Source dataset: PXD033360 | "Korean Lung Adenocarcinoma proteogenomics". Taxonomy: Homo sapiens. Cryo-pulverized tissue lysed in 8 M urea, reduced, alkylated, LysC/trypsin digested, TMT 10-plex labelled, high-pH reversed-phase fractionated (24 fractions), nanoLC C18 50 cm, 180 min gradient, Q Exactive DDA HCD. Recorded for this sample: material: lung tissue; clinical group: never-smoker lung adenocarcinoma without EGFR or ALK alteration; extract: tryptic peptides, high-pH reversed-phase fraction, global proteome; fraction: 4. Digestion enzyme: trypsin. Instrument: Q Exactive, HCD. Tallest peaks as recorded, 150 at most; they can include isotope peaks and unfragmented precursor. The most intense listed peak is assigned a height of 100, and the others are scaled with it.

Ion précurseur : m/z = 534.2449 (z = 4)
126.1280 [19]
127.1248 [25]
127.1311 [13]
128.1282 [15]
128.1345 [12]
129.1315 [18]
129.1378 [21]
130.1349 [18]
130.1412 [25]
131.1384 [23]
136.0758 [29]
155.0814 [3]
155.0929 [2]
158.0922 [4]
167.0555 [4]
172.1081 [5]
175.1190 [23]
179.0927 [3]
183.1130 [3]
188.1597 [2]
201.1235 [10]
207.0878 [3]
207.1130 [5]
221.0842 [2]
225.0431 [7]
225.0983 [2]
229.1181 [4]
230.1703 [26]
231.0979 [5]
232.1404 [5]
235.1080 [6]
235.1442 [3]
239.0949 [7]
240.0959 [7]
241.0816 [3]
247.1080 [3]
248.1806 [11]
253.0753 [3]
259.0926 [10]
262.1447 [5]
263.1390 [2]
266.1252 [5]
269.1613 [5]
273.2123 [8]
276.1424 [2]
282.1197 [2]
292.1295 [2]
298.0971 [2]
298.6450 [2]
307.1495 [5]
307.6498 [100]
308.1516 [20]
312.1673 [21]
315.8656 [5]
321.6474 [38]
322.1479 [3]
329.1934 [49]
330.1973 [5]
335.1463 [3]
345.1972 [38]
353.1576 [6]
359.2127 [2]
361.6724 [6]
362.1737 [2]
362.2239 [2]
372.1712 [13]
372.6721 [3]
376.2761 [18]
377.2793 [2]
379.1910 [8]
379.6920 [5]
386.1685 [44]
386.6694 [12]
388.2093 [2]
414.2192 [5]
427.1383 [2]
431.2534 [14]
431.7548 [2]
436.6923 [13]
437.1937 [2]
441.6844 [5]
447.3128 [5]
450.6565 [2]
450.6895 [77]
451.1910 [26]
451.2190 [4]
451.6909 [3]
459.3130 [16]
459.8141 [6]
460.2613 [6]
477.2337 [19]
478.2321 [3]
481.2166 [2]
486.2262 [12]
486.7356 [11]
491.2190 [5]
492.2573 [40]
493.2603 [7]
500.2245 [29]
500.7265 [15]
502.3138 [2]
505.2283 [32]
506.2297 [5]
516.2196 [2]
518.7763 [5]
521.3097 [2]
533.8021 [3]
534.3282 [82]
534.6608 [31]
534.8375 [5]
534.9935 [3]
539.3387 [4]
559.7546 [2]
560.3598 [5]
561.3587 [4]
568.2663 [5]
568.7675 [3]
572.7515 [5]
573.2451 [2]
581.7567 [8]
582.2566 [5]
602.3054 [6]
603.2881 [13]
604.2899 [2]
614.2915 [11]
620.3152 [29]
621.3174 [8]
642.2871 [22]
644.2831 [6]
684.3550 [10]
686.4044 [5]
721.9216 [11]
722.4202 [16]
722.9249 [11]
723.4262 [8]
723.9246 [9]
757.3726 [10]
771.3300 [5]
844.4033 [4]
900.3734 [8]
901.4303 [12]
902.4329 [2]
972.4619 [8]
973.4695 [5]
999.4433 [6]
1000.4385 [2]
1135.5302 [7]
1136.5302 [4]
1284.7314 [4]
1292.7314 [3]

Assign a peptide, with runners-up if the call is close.
(+229.16)-DC(+57.02)HEEVYAGSHQYPGR (confidence 99%)

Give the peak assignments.
126.1280 = tag reporter, 127.1248 = tag reporter, 127.1311 = tag reporter, 128.1282 = tag reporter, 128.1345 = tag reporter, 129.1315 = tag reporter, 129.1378 = tag reporter, 130.1349 = tag reporter, 130.1412 = tag reporter, 131.1384 = tag reporter, 136.0758 = Y immonium, 155.0814 = internal PG, 158.0922 = y1-NH3+, 175.1190 = y1+, 201.1235 = internal EV-CO, 207.0878 = internal SH-H2O, 207.1130 = internal YA-CO, 225.0983 = internal SH, 229.1181 = internal EV, 230.1703 = tag ion, 231.0979 = internal EE-CO, 232.1404 = y2+, 235.1080 = internal YA, 235.1442 = internal VY-CO, 241.0816 = internal EE-H2O, 259.0926 = internal EE, 263.1390 = internal VY, 266.1252 = internal HQ, 282.1197 = internal GSH, 292.1295 = internal QY, 298.0971 = internal C(+57.02)H, 312.1673 = y3-NH3+, 321.6474 = b3++, 322.1479 = b3++ isotope, 329.1934 = y3+, 330.1973 = y3+ isotope, 335.1463 = internal SHQ-H2O, 345.1972 = b1+, 353.1576 = internal SHQ, 379.1910 = y6++, 379.6920 = y6++ isotope, 386.1685 = b4++, 386.6694 = b4++ isotope, 427.1383 = internal C(+57.02)HE, 441.6844 = b5-H2O++, 450.6895 = b5++, 451.1910 = b5++ isotope, 451.2190 = y8++, 451.6909 = b5++ 2nd isotope, 477.2337 = a2+, 486.7356 = y9++, 491.2190 = b6-H2O++, 492.2573 = y4+, 493.2603 = y4+ isotope, 500.2245 = b6++, 500.7265 = b6++ isotope, 505.2283 = b2+, 506.2297 = b2+ isotope, 516.2196 = internal SHQY, 559.7546 = y10-NH3++, 568.2663 = y10++, 568.7675 = y10++ isotope, 572.7515 = b7-H2O++, 581.7567 = b7++, 582.2566 = b7++ isotope, 603.2881 = y5-NH3+, 604.2899 = y5-NH3+ isotope, 614.2915 = a3+, 620.3152 = y5+, 621.3174 = y5+ isotope, 642.2871 = b3+, 757.3726 = y6+, 771.3300 = b4+, 844.4033 = y7+, 900.3734 = b5+, 901.4303 = y8+, 902.4329 = y8+ isotope, 972.4619 = y9+, 973.4695 = y9+ isotope, 999.4433 = b6+, 1000.4385 = b6+ isotope, 1135.5302 = y10+, 1136.5302 = y10+ isotope

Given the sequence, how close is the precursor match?
That is an error of -1.5 ppm, since the calculated m/z is 534.2457.

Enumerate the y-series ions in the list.
y1, y2, y3, y4, y5, y6, y7, y8, y9 and y10.

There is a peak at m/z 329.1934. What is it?
mz=329.1934; ion=y3+; description=the last 3 residues (PGR), charge 1+

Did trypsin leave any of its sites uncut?
Count: 0.